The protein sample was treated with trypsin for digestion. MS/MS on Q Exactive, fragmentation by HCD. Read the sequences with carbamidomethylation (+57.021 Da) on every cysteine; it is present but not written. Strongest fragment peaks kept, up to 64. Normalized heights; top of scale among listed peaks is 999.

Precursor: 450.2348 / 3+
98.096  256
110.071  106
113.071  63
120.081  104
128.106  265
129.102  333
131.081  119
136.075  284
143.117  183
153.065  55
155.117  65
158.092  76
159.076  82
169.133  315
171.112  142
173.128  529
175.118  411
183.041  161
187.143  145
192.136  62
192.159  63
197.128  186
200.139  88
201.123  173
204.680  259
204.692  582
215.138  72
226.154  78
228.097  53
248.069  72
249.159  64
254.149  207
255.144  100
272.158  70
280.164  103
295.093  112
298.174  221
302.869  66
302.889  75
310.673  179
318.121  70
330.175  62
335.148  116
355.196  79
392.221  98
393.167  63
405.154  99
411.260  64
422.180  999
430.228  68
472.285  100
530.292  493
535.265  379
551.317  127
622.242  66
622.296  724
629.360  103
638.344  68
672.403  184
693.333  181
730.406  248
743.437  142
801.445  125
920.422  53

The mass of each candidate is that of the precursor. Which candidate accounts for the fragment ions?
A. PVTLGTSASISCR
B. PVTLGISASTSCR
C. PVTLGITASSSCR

It is A, PVTLGTSASISCR. Matched b and y ion counts: 9 for A, 6 for B and 6 for C.

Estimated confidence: confident
Ion assignments: 175.12 is y1 | 335.15 is y2 | 422.18 is y3 | 535.27 is y4 | 622.30 is y5 | 693.33 is y6 | 197.13 is b2 | 298.17 is b3 | 411.26 is b4 | 158.09 is y1-NH3 | 318.12 is y2-NH3 | 405.15 is y3-NH3 | 920.42 is y9-H2O | 280.16 is b3-H2O | 551.32 is b6-H2O | 638.34 is b7-H2O | 169.13 is a2 | 254.15 is int TLG-H2O | 272.16 is int TLG